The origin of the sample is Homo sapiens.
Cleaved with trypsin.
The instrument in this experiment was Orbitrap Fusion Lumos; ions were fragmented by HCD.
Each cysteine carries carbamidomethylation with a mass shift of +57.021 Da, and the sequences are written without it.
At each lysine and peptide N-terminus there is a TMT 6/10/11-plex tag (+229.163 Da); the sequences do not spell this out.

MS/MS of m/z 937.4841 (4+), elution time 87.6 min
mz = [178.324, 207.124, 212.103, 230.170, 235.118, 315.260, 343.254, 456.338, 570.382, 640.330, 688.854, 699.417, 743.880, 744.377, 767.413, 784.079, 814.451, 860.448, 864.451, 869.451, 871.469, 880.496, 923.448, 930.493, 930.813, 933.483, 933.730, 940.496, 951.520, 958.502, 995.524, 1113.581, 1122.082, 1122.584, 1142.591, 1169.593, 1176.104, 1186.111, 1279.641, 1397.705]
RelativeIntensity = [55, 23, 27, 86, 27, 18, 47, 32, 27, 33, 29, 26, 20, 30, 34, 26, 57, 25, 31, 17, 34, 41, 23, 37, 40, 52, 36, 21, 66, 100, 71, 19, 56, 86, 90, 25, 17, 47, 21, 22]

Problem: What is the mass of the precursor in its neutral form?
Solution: With 1.00728 as the proton mass, (m/z − 1.00728) × 4 = 3745.907 Da.

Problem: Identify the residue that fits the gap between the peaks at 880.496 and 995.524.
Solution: Measured gap 115.028 versus residue mass 115.027: a match to aspartate (D).

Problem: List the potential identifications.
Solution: ILNEDGSPNLDFKPEDQPHFDIKDEF
Confidence: 0.99

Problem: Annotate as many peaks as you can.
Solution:
ion	m/z
PH-CO internal	207.124
PN internal	212.103
cleaved tag	230.170
PH internal	235.118
a1	315.260
b1	343.254
b2	456.338
b3	570.382
y8++	640.330
y9++	688.854
b4	699.417
y10-H2O++	743.880
y10-NH3++	744.377
y4	767.413
y15+++	784.079
b5	814.451
b6	871.469
y5	880.496
y13++	923.448
b7-H2O	940.496
b13++	951.520
b7	958.502
y6	995.524
b16++	1122.082
b16++ isotope	1122.584
y7	1142.591
b9	1169.593
b17++	1186.111
y8	1279.641
b11	1397.705

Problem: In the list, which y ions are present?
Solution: y4, y5, y6, y7, y8, y9, y13 and y15.

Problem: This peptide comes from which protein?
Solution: Neudesin (NENF, Q9UMX5), residues 147 to 172.

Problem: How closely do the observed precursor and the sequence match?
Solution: theoretical_mz=937.4844; error=-0.3 ppm.